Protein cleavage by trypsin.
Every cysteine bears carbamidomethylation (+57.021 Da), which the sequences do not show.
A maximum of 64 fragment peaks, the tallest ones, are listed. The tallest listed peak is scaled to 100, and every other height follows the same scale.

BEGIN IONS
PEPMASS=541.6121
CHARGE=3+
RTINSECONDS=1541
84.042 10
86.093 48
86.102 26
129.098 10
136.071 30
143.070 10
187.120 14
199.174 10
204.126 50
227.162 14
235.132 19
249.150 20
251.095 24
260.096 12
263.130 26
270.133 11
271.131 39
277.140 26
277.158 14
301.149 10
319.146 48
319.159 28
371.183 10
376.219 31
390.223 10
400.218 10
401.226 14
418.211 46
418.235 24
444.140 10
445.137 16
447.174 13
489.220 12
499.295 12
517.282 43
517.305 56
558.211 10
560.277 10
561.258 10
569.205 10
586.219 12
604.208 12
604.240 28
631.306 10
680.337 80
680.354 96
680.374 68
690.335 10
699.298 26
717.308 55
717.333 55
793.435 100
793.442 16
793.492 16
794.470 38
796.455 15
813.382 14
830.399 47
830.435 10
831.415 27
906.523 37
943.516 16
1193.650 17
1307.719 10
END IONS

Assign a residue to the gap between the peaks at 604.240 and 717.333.
The separation is 113.093, consistent with leucine or isoleucine (L/I) at residue mass 113.084.

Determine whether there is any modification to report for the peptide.
No modifications to list.

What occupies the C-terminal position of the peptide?
The residue is lysine (K).

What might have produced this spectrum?
AAQMSDLILYVVDGK (very strong)

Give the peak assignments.
319.159 → y3
418.235 → y4
517.305 → y5
680.354 → y6
793.442 → y7
906.523 → y8
489.220 → b5
604.240 → b6
717.333 → b7
830.399 → b8
301.149 → y3-H2O
400.218 → y4-H2O
499.295 → y5-H2O
586.219 → b6-H2O
813.382 → b8-NH3

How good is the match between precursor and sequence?
The theoretical m/z is 541.6201, which gives an error of -14.8 ppm.

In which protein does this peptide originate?
GTPase Der (der, O25505, Helicobacter pylori), residues 83 to 97.